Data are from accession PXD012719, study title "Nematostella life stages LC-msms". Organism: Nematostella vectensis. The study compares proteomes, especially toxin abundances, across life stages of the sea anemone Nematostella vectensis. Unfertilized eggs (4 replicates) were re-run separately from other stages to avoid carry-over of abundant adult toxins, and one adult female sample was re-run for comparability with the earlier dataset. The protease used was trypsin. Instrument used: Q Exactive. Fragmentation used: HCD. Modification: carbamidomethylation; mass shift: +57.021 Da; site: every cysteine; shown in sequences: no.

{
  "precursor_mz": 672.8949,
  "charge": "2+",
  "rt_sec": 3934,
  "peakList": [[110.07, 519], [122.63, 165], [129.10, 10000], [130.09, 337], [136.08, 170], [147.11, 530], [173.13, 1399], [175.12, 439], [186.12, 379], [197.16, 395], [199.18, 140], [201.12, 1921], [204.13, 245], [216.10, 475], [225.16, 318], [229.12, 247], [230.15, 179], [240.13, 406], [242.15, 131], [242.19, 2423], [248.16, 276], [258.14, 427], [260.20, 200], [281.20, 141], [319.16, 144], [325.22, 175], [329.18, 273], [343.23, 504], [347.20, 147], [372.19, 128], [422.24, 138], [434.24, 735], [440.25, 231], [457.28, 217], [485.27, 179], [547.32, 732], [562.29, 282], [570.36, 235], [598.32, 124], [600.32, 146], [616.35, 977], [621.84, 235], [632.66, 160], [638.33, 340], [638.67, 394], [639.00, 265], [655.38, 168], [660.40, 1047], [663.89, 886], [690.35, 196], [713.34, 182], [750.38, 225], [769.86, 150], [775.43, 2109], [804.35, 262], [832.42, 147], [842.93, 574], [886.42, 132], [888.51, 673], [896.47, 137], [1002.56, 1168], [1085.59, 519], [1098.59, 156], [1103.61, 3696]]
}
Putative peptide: LKTNIDIISTAR - 99%
Formula: C58H105N17O19 | Precursor error: -1.5 ppm | Matched intensity: 53% | Backbone bonds with an ion: 10 of 11 | Neutral mass: 1343.775 Da
Peak assignments:
| m/z | ion |
|---|---|
| 173.13 | internal IS-CO |
| 175.12 | y1 |
| 201.12 | internal IS |
| 216.10 | internal TN |
| 225.16 | b2-NH3 |
| 229.12 | internal ID |
| 230.15 | internal KT |
| 242.19 | b2 |
| 325.22 | b3-H2O |
| 329.18 | internal TNI |
| 343.23 | b3 |
| 347.20 | y3 |
| 434.24 | y4 |
| 440.25 | b4-NH3 |
| 457.28 | b4 |
| 547.32 | y5 |
| 570.36 | b5 |
| 616.35 | y11++ |
| 660.40 | y6 |
| 663.89 | precursor-H2O++ |
| 775.43 | y7 |
| 888.51 | y8 |
| 1002.56 | y9 |
| 1085.59 | y10-H2O |
| 1103.61 | y10 |